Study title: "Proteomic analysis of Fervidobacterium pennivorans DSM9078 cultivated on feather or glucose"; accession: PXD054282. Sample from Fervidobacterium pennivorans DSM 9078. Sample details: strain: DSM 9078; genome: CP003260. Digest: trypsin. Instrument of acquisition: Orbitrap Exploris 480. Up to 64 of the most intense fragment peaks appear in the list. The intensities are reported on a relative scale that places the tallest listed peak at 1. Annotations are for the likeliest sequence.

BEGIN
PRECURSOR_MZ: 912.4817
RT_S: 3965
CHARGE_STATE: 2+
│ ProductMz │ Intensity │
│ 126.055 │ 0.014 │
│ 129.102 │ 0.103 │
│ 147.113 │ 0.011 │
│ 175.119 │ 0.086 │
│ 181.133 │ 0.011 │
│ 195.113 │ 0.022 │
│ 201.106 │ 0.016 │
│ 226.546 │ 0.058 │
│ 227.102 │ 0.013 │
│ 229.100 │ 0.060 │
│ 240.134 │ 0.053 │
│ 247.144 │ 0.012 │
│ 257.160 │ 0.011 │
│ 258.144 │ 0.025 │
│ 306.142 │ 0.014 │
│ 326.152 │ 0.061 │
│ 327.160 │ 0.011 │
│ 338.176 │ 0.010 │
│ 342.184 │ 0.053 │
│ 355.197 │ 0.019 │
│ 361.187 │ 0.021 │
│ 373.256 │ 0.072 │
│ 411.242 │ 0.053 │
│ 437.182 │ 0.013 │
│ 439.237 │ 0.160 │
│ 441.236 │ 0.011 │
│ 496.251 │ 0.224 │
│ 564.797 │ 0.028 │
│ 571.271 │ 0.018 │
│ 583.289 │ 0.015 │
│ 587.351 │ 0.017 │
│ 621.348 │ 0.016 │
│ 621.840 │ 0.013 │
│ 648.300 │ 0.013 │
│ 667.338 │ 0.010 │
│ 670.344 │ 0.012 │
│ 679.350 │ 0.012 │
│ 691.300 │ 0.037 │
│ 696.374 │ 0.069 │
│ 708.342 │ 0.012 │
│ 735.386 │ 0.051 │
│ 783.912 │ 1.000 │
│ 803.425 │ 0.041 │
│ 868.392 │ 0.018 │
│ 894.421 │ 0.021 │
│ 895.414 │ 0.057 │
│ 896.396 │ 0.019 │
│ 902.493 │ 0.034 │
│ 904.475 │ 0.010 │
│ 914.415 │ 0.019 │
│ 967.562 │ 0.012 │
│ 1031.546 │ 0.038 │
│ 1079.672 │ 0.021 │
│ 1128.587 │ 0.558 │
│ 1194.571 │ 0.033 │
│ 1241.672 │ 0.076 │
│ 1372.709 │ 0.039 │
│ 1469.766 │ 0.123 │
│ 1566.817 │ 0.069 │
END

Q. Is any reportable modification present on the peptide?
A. No reportable modification.

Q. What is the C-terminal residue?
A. R, that is, arginine.

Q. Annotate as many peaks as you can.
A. 175.12 y1 +R, 373.26 y3 +VV, 587.35 y5 +VD, 803.43 y7 +SE, 902.49 y8 +V, 1128.59 y10 +PE, 564.80 y10^2+, 1241.67 y11 +L, 1372.71 y12 +M, 1469.77 y13 +P, 735.39 y13^2+, 1566.82 y14 +P, 783.91 y14^2+, 258.14 b2 +KE, 355.20 b3 +P, 583.29 b5 +PM, 696.37 b6 +L, 257.16 y2-17, 240.13 b2-18, 679.35 b6-17, 195.11 int. PP, 201.11 int. PM-28, 227.10 int. EP, 229.10 int. PM, 326.15 int. PPM, 342.18 int. PML, 439.24 int. PPML

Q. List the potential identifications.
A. KEPPMLPEVSEVDVVR
How sure: firm, 99%
Could also be: none

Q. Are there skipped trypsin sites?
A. Count: 1. Location: after K1.

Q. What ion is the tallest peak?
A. m/z: 783.912 | Ion: y14^2+ | Description: the last 14 residues (PPMLPEVSEVDVVR), charge 2+

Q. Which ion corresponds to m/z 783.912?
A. The ion y14^2+ gives the peak at m/z 783.912; it corresponds to the last 14 residues (PPMLPEVSEVDVVR), charge 2+.

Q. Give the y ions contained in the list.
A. y1, y3, y5, y7, y8, y10, y11, y12, y13 and y14.